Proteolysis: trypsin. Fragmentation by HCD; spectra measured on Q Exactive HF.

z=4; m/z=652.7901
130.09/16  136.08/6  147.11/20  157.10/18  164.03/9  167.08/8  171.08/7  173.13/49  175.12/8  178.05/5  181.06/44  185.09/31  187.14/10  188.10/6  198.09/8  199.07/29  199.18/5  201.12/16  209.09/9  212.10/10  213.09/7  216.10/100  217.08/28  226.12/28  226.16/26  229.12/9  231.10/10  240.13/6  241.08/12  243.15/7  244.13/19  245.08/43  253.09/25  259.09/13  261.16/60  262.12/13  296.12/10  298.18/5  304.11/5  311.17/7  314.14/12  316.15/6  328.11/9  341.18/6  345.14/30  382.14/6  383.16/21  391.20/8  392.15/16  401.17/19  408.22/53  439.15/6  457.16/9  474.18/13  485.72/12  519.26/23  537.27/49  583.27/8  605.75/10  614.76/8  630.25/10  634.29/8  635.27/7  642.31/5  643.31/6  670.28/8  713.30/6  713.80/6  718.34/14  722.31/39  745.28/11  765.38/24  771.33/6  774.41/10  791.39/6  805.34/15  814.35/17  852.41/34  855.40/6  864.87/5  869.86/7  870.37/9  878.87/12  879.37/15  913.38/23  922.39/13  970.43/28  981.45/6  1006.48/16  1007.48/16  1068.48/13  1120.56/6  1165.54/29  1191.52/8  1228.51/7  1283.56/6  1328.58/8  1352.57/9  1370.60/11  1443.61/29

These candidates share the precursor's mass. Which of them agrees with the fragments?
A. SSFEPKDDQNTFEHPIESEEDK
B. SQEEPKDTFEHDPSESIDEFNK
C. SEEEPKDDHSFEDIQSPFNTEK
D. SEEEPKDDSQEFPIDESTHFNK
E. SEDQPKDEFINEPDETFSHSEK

Option B.

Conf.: high
Explained peaks: 216.10 b2, 261.16 y2, 408.22 y3, 173.13 SI-CO internal, 537.27 y4, 245.08 DE internal, 722.31 b12++, 852.41 y7, 185.09 PS internal, 345.14 b3, 1443.61 b12, 1165.54 y10, 199.07 b2-NH3, 217.08 DT internal, 226.16 PK internal, 253.09 HD internal, 765.38 y6, 519.26 y4-H2O, 913.38 b16-H2O++, 147.11 y1, 401.17 PSES internal, 244.13 y2-NH3, 157.10 PS-CO internal, 814.35 b7, 201.12 SI internal, 130.09 y1-NH3, 392.15 DEF internal, 805.34 b14-H2O++, 879.37 b15++ isotope, 718.34 PKDTFE internal, 922.39 b16++, 474.18 b4, 1068.48 y9, 259.09 EE internal, 262.12 FN internal, 878.87 b15++, 314.14 PSE internal, 241.08 EE-H2O internal, 231.10 EE-CO internal, 296.12 PSE-H2O internal, 457.16 b4-NH3, 870.37 b15-H2O++ isotope, 229.12 ID internal, 328.11 b3-NH3, 1191.52 b10, 1328.58 b11, 583.27 y10++, 198.09 b2-H2O, 167.08 PS-H2O internal, 634.29 y5-H2O, 391.20 y3-NH3, 869.86 b15-H2O++, 213.09 DP internal, 635.27 y5-NH3, 243.15 y2-H2O, 341.18 PKD internal, 382.14 EHD internal, 316.15 SID internal, 981.45 y8, 713.80 b12-NH3++, 713.30 b12-H2O++, 188.10 a2, 304.11 SES internal